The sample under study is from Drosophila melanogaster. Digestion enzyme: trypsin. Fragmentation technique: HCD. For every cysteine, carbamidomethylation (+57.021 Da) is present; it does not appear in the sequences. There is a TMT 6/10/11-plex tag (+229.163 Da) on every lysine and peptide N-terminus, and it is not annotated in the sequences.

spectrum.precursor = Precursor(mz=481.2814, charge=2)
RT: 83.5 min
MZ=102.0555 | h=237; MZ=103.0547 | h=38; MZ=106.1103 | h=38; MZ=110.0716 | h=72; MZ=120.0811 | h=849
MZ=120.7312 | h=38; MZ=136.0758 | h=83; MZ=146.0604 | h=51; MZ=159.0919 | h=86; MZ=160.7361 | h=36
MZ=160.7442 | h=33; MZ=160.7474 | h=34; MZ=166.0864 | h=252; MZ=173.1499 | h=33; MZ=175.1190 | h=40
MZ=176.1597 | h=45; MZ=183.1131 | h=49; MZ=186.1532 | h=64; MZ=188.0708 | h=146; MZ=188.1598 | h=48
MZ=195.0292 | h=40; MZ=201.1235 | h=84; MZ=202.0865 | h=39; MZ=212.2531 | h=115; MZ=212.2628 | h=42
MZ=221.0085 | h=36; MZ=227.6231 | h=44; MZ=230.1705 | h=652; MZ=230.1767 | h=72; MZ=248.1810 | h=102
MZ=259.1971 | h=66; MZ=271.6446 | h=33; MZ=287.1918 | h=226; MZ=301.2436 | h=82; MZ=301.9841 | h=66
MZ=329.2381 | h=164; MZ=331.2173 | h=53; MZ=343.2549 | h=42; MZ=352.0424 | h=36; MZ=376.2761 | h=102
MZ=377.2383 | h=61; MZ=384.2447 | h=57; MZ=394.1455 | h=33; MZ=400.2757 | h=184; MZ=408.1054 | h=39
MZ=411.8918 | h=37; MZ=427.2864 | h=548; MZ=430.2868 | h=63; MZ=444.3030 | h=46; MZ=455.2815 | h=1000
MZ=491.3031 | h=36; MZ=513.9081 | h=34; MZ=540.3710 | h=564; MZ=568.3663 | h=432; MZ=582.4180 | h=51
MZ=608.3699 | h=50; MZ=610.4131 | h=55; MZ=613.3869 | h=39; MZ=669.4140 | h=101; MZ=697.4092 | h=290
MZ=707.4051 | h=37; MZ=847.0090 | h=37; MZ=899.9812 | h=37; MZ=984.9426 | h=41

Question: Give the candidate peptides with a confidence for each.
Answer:
#1 GPAIEVF | 0.95

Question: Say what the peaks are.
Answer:
y1 166.0864
b1 287.1918
b2 384.2447
b3 455.2815
b4 568.3663
b5 697.4092
a1 259.1971
a3 427.2864
a4 540.3710
a5 669.4140
imm E 102.0555
imm F 120.0811
whole tag 230.1705

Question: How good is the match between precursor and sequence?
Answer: The error is -0.1 ppm, given a calculated m/z of 481.2814.

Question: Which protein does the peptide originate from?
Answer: Aspartate aminotransferase, cytoplasmic (Got1, Q8IHB4), residues 42 to 48.